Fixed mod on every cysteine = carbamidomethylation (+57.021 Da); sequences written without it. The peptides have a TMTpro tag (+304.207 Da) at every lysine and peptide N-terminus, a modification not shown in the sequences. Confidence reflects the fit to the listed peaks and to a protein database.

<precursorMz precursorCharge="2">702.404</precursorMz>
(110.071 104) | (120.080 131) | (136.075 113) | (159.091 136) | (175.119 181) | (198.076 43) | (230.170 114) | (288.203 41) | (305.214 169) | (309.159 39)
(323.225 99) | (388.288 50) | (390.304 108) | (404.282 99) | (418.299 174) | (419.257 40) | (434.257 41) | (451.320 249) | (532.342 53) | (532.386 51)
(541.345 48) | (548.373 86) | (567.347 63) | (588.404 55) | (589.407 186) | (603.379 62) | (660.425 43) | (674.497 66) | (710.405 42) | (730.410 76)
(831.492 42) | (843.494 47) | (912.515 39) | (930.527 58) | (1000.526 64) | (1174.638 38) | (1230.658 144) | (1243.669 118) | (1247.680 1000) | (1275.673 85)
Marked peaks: y1 +R at 175.12; y2 +L at 288.20; y7 at 1000.53; b1 +V at 404.28; b2 +Y at 567.35; b3 +Y at 730.41; b4 +L at 843.49; b5 +S at 930.53; b5-18 at 912.52; Y immonium at 136.08; W immonium at 159.09; tag ion at 305.21
Match: VYYLSWLR 99%
Modifications: only the fixed ones | Intensity explained: 25% | Cleavages seen: 7 of 7 | Neutral mass: 1402.793 Da | Order not shown by the fragments: none

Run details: Taxon: Mus musculus. Experimental condition: material: chondrocytes; extract: total protein (unenriched); fraction: 01. For digestion, trypsin was used. Which instrument? Orbitrap Fusion Lumos.